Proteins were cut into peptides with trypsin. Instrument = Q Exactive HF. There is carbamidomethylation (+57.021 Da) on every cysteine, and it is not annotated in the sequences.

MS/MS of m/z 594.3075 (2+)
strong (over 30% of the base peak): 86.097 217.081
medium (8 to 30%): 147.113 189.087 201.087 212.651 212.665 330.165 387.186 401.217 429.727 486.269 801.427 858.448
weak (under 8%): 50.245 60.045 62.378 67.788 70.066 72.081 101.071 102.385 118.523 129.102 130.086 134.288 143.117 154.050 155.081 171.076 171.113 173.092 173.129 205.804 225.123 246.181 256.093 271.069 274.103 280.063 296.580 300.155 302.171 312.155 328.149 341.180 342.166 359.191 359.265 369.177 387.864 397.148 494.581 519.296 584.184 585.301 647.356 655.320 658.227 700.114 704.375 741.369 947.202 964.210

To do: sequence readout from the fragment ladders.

The precursor appears at m/z 594.3075 with charge 2+; its neutral mass is 1186.600 Da.

y series, read from the C-terminus, starting from water plus a proton (19.018):
y1 147.113: +128.095 = K
y2 246.181: +99.068 = V
y3 359.265: +113.084 = L/I
y4 519.296: +160.031 = C(+57.02)
y5 647.356: +128.060 = Q
y6 704.375: +57.019 = G
y7 801.427: +97.052 = P
y8 858.448: +57.021 = G
Subtract the last y ion from the whole peptide (MH+): 329.16 = a stretch that the mass alone does not identify

b ions in order from the N-terminus, measured from a proton (1.007):
b2 217.081: +216.074 = a gap that may be D + T, or E + S (this step gives no order)
b3 330.165: +113.084 = L/I
b4 387.186: +57.021 = G

That gives {216.074}LGPGQCLVK; these steps do not settle the rest. Any L could be I.

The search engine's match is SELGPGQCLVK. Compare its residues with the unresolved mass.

Gap 216.074 -> SE (216.075)
Whole peptide: calculated 1186.602 Da, measured 1186.600.

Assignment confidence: 0.99
Annotation:
a1 60.045
Imm-P 70.066
Imm-V 72.081
Imm-L/I 86.097
Imm-Q 101.071
y1-H2O 129.102
y1-NH3 130.086
internal LG-CO 143.117
y1 147.113
internal GP 155.081
internal LG 171.113
a2 189.087
b2 217.081
y2 246.181
internal ELG 300.155
a3 302.171
b3-H2O 312.155
b3 330.165
a4 359.191
y3 359.265
b4-H2O 369.177
b4 387.186
y7++ 401.217
y8++ 429.727
y9++ 486.269
y4 519.296
precursor-H2O++ 585.301
y5 647.356
internal PGQCLV 655.320
y6 704.375
y7 801.427
y8 858.448